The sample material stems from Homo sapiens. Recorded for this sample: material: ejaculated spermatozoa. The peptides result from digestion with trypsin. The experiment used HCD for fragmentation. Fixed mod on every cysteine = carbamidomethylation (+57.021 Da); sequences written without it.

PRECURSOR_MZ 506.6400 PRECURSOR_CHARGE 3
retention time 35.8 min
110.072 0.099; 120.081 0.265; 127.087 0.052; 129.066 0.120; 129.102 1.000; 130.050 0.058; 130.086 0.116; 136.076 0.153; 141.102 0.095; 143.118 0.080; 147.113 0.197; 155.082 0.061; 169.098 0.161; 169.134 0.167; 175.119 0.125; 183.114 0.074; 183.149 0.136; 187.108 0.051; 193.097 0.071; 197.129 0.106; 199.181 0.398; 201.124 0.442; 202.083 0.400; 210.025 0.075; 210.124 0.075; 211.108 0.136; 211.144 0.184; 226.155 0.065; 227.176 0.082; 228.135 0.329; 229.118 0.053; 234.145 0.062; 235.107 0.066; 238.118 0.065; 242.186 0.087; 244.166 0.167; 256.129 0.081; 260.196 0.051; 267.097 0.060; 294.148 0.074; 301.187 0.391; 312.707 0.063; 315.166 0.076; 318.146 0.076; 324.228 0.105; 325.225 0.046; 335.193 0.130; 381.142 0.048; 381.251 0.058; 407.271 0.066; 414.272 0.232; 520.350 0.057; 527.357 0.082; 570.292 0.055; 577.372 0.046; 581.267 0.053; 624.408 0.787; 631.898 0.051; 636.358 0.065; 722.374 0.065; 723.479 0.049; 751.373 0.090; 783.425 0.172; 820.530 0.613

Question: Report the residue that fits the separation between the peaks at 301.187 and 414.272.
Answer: The match is leucine or isoleucine (L/I): gap 113.085, residue mass 113.084.

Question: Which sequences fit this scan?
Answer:
- [+42.0106]-NVSNLKPVPLIGPK (confidence 99%)

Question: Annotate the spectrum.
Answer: a1 at 129.066, y1-H2O at 129.102, y1-NH3 at 130.086, y1 at 147.113, y2-H2O at 226.155, a2 at 228.135, b2-H2O at 238.118, y2 at 244.166, b2 at 256.129, y3 at 301.187, y6^2 at 312.707, a3 at 315.166, int PLI at 324.228, int KPV at 325.225, int PLIG at 381.251, y4 at 414.272, int PVPLI at 520.350, y5 at 527.357, b5 at 570.292, int PVPLIG at 577.372, y6 at 624.408, y12^2 at 631.898, y7 at 723.479, y8 at 820.530

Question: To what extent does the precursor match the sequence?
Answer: Calc. m/z 506.6398, error +0.3 ppm.

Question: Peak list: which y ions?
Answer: y1, y2, y3, y4, y5, y6, y7, y8 and y12.

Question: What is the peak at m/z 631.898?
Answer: The ion observed at m/z 631.898 is y12^2. It represents the last 12 residues (SNLKPVPLIGPK), charge 2+.

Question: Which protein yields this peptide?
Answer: Saccharopine dehydrogenase-like oxidoreductase (SCCPDH, Q8NBX0), residues 215 to 228.